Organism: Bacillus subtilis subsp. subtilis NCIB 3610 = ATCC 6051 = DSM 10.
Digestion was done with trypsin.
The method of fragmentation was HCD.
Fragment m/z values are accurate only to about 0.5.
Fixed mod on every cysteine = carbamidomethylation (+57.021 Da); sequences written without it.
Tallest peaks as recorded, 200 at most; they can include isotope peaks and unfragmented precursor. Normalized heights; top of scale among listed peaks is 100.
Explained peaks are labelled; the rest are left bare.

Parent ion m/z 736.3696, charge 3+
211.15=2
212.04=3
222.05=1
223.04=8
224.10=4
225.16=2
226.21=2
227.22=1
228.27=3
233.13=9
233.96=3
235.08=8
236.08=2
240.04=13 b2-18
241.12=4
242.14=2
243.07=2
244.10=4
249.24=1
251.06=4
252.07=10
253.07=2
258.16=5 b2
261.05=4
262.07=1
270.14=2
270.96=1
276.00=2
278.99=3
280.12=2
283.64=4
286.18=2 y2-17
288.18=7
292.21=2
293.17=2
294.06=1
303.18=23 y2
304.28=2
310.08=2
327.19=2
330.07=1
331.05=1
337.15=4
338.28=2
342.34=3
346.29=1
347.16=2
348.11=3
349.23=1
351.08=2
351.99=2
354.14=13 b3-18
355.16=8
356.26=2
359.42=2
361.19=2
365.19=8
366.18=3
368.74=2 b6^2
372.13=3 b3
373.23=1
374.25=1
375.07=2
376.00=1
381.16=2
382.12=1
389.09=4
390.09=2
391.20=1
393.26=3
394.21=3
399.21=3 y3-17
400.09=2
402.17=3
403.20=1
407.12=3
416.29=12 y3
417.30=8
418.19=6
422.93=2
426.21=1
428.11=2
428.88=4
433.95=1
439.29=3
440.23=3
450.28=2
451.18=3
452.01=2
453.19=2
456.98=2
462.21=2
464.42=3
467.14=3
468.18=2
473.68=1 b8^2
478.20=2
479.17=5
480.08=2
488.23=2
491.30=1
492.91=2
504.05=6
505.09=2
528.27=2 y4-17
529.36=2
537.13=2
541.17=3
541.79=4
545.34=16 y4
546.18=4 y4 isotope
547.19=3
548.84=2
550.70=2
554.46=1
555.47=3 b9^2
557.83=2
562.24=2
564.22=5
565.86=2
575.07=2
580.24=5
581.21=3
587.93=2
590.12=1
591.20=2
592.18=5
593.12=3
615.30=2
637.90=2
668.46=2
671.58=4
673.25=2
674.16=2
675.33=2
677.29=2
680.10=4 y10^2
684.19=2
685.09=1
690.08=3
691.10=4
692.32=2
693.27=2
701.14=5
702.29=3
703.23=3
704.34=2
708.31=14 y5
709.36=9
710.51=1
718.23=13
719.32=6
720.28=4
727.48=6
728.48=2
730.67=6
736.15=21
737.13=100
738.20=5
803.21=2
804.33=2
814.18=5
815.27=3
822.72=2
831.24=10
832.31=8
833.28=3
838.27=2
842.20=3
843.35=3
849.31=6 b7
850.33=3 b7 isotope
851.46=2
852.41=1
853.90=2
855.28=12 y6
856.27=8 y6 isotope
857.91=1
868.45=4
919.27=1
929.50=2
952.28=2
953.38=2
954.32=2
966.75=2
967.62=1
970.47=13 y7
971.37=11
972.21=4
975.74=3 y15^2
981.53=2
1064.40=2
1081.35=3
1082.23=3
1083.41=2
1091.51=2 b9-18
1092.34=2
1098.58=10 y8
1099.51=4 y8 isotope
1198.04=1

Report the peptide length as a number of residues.
Number of residues: 17.

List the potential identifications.
EQNLNHLPYQDFYEIRK
Assignment confidence: 0.99

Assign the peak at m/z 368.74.
The peak at m/z 368.74 is the ion b6^2, which here means the first 6 residues (EQNLNH), charge 2+.

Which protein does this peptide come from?
2-hydroxy-3-keto-5-methylthiopentenyl-1-phosphate phosphatase (mtnX, O31667), residues 196 to 212.

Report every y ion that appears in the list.
y2, y3, y4, y5, y6, y7, y8, y10 and y15.

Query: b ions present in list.
b2, b3, b6, b7, b8 and b9.